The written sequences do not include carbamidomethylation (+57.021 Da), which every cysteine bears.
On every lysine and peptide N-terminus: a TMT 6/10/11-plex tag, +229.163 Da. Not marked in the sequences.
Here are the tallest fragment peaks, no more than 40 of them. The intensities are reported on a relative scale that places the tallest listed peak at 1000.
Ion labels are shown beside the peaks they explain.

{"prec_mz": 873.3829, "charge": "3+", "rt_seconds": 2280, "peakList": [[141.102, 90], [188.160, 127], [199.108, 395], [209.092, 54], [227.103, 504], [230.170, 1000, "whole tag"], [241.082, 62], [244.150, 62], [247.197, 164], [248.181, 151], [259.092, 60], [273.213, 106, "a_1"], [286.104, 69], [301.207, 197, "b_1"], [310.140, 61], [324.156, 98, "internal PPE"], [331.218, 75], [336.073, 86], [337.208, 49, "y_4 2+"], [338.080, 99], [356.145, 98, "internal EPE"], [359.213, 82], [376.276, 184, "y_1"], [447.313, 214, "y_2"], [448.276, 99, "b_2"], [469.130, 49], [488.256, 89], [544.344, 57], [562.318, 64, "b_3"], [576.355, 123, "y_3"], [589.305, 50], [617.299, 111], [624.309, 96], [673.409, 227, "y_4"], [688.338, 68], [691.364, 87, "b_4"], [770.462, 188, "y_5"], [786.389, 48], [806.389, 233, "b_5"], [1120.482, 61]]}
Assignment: AFNEDEDS(+79.97)EPEEM(+15.99)PPEAK
P(correct): 99%
PTMs: phosphorylation on S8 and oxidation on M13
Formula: C102[13C]8H167N22[15N]2O45PS
Calculated mass: 2617.1185 Da
Precursor mass error: +3.2 ppm
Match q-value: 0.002
From protein: PEST proteolytic signal-containing nuclear protein (PCNP, Q8WW12)
Location: 112-129
Protein's organism: Homo sapiens
Order taken from the database: E6-M13

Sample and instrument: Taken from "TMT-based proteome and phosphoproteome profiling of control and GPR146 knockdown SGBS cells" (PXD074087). Species sampled: Homo sapiens. The sample: strain: SGBS; material: preadipocyte cells; extract: TiO2-enriched phosphopeptides; multiplexed conditions: control and GPR146 knockdown, 3 replicates each. Peptides were produced with trypsin as the protease. The mass spectrometer used was Orbitrap Fusion Lumos, with HCD as the fragmentation method.